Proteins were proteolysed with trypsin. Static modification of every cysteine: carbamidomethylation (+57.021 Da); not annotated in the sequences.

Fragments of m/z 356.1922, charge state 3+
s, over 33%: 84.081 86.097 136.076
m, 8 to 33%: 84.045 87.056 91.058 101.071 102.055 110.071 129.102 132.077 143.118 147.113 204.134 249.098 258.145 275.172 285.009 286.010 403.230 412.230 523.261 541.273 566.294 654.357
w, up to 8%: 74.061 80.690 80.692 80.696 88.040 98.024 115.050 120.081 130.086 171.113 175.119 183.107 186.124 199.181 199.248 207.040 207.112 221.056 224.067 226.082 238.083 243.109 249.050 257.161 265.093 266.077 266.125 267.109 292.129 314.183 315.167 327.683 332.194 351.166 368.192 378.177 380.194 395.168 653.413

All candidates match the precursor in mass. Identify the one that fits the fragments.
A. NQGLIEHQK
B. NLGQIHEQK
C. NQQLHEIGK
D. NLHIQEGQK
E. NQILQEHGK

A, i.e. NQGLIEHQK. Matches (b and y ions) = 8 for A, 6 for B, 4 for C, 5 for D and 4 for E.

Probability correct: 99%
Ion assignments: 74.061 y1++, 84.045 immonium E-H2O, 84.081 immonium K-NH3, 86.097 immonium L/I, 87.056 a1, 101.071 immonium Q, 102.055 immonium E, 110.071 immonium H, 129.102 y1-H2O, 130.086 y1-NH3, 147.113 y1, 226.082 b2-NH3, 243.109 b2, 257.161 y2-H2O, 258.145 y2-NH3, 275.172 y2, 327.683 y5++, 380.194 int. IEH, 395.168 int. EHQ, 412.230 y3, 523.261 y4-H2O, 541.273 y4, 654.357 y5